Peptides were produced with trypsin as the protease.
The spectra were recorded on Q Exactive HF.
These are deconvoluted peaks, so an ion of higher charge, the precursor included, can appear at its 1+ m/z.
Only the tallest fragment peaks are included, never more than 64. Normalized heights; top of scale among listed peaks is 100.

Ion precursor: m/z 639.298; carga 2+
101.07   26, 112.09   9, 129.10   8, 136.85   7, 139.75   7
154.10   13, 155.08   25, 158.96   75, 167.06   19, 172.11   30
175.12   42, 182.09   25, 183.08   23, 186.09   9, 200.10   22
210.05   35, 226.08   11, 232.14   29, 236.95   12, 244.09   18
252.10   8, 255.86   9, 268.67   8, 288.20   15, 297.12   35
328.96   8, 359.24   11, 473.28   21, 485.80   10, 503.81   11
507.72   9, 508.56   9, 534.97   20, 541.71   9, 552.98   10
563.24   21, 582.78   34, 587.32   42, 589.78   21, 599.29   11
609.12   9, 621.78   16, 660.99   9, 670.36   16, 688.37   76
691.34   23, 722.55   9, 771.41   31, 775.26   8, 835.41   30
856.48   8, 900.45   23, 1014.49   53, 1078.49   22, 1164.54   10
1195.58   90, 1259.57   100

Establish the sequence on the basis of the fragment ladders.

Precursor neutral mass is 1276.581 Da (m/z 639.298, charge state 2+).

y series from the C-terminal end, starting value H2O + H+ (19.018):
y1 175.12: +156.10 = R
y2 288.20: +113.08 = L/I
y3 359.24: +71.04 = A
y4 473.28: +114.04 = N
y5 587.32: +114.04 = N
y6 688.37: +101.05 = T
y7 835.41: +147.04 = M(+15.99)
y9 1078.49: +243.08 = tentatively D + Q, or E + N, order unknown
What is left from the last y ion to MH+: 199.10 = tentatively A + Q, order unknown

Sequence with mass gaps: (199.10 Da)(243.08 Da)M[+15.9949]TNNALR. Read L as L or I.

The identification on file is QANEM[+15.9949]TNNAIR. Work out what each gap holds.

Gap 199.10 -> QA (199.096)
Gap 243.08 -> NE (243.086)
Whole peptide: calculated 1276.583 Da, measured 1276.581.

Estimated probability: 0.99
Assignments: a1+ at 101.07; R-NH3 immonium at 112.09; a2+ at 172.11; y1+ at 175.12; b2-H2O+ at 182.09; b2-NH3+ at 183.08; b2+ at 200.10; y2+ at 288.20; b3-NH3+ at 297.12; y3+ at 359.24; y4+ at 473.28; y5+ at 587.32; y6-H2O+ at 670.36; y6+ at 688.37; y7-CH4SO+ at 771.41; y7+ at 835.41; y8-CH4SO+ at 900.45; y9-CH4SO+ at 1014.49; y9+ at 1078.49